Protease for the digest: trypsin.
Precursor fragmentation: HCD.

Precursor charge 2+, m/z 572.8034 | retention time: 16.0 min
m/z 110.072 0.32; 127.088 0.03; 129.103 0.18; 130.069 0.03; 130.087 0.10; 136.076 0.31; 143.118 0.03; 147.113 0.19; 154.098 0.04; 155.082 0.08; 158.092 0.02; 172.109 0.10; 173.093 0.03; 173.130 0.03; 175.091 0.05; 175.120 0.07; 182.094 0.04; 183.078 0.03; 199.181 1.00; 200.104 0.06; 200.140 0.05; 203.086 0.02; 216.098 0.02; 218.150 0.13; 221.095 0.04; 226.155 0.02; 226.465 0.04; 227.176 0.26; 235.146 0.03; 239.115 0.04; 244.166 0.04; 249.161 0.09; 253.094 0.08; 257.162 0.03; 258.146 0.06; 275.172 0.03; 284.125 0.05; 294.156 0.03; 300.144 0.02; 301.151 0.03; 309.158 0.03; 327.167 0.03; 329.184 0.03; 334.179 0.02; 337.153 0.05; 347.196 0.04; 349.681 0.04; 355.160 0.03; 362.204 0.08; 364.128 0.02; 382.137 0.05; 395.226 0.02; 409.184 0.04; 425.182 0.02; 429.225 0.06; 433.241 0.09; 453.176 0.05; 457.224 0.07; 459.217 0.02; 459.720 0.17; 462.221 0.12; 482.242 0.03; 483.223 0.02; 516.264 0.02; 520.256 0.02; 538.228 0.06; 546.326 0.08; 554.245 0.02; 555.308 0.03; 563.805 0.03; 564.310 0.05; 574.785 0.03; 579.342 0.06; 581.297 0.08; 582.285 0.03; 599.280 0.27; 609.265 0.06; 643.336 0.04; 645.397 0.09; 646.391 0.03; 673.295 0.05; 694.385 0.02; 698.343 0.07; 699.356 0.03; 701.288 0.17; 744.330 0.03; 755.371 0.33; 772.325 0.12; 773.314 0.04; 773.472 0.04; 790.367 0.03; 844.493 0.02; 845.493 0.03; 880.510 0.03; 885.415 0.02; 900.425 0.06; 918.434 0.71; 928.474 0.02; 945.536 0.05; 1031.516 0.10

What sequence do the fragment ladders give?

Precursor m/z 572.8034 at 2+ works out to 1143.592 Da neutral mass.

Start at 19.018 (water plus a proton) and follow the y series from the C-terminus:
y1 147.113: +128.095 = K
y2 218.150: +71.037 = A
y3 347.196: +129.046 = E
y4 462.221: +115.025 = D
y5 599.280: +137.059 = H
y6 698.343: +99.063 = V
y7 755.371: +57.028 = G
y8 918.434: +163.063 = Y
y9 1031.516: +113.082 = L/I
Taking the last y ion from MH+ leaves 113.08 = L/I

b-ion series, N-terminus onward, starting at 1.007 (a proton):
b2 227.176: +226.169 = a gap consistent with L/I + L/I
b? 546.326: +319.150 = a gap that fits R + Y (order open)

Sequence matched: IIYGVHDEAK (theoretical mass 1143.592 Da). Telling L from I takes more than these masses.

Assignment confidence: very high, 99%
Peak labels: 147.113 y1+, 218.150 y2+, 347.196 y3+, 462.221 y4+, 599.280 y5+, 300.144 y5++, 698.343 y6+, 349.681 y6++, 755.371 y7+, 918.434 y8+, 459.720 y8++, 1031.516 y9+, 516.264 y9++, 227.176 b2+, 546.326 b5+, 129.103 y1-H2O+, 130.087 y1-NH3+, 200.140 y2-H2O+, 329.184 y3-H2O+, 900.425 y8-H2O+, 199.181 a2+, 563.805 p-H2O++, 221.095 YG internal, 253.094 HD internal, 294.156 GVH internal, 334.179 IYG internal, 364.128 HDE-H2O internal, 382.137 HDE internal, 409.184 GVHD internal, 453.176 HDEA internal, 457.224 YGVH internal, 110.072 imm(H), 136.076 imm(Y)